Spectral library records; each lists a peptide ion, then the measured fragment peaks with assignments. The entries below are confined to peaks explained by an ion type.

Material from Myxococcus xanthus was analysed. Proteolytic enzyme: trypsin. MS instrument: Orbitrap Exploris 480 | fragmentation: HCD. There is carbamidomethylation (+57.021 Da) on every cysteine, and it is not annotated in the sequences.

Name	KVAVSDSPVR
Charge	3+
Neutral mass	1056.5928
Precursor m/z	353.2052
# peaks
  274.188 [40] (y2)
  299.207 [20] (b3)
  371.240 [100] (y3)
  398.275 [21] (b4)
  458.272 [37] (y4)
  465.251 [13] (y9^2)
  555.295 [9] (y5-H2O)
  573.294 [25] (y5)
  600.336 [33] (b6)
  642.322 [11] (y6-H2O)
Confidence: almost certain

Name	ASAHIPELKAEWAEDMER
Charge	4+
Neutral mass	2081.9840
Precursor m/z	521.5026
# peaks
  304.162 [30] (y2)
  322.187 [10] (int(AHI))
  339.176 [10] (a4)
  367.173 [34] (b4)
  435.201 [44] (y3)
  452.262 [19] (a5)
  480.256 [62] (b5)
  515.264 [10] (int(KAEW))
  550.228 [100] (y4)
  574.310 [14] (b11^2)
  661.257 [28] (y5-H2O)
  667.351 [14] (b12^2)
  668.363 [9] (int(PELKAE))
  679.270 [74] (y5)
  706.358 [13] (b7)
  750.304 [12] (y6)
  819.437 [16] (b8)
Confidence: almost certain

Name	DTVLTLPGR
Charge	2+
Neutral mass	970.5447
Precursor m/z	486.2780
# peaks
  298.140 [57] (b3-H2O)
  312.165 [15] (y3-NH3)
  316.152 [13] (b3)
  329.192 [37] (y3)
  442.279 [27] (y4)
  543.325 [100] (y5)
  638.395 [12] (y6-H2O)
  656.409 [91] (y6)
  755.480 [22] (y7)
Confidence: almost certain

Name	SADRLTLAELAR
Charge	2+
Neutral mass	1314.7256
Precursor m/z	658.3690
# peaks
  359.240 [36] (y3)
  430.203 [16] (b4)
  521.822 [100] (y9^2)
  543.284 [22] (b5)
  559.320 [17] (y5)
  649.363 [24] (parent-H2O^2)
  649.860 [29] (parent-NH3^2)
  672.403 [14] (y6)
  773.453 [35] (y7)
  886.542 [30] (y8)
  957.498 [55] (b9)
  1070.588 [14] (b10)
  1141.624 [37] (b11)
Confidence: almost certain